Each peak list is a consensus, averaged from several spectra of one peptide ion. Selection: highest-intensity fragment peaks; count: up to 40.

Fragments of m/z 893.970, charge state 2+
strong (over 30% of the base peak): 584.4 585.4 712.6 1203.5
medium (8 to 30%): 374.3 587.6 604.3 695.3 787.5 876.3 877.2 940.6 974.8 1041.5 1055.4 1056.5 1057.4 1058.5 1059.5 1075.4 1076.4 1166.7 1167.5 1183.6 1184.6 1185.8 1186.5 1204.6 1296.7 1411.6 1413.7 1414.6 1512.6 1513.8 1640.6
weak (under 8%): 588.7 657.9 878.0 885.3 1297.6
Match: NVYNIQDDIQPLVQK
Confidence: very high, 99%
Lower-ranked matches: none found
Modified residues: none | Molecular formula: C79H127N21O26 | Calculated mass: 1785.9261 Da | Matched intensity: 78% | Bonds covered: 10 of 14
Ion assignments:
* 374.3 = y3+
* 584.4 = y5+
* 585.4 = y5+ iso1
* 604.3 = b5+
* 695.3 = y6-NH3+
* 712.6 = y6+
* 787.5 = y13++
* 940.6 = y8+
* 1055.4 = y9+
* 1058.5 = b9-NH3+
* 1059.5 = b9-NH3+ iso1
* 1075.4 = b9+
* 1076.4 = b9+ iso1
* 1183.6 = y10+
* 1184.6 = y10+ iso1
* 1186.5 = b10-NH3+
* 1203.5 = b10+
* 1204.6 = b10+ iso1
* 1296.7 = y11+
* 1297.6 = y11+ iso1
* 1413.7 = b12+
* 1414.6 = b12+ iso1
* 1512.6 = b13+
* 1513.8 = b13+ iso1
* 1640.6 = b14+

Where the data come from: organism=Plasmodium falciparum. Peptide fragmentation: CID. Fragment masses are of low resolution, good to about 0.5 m/z.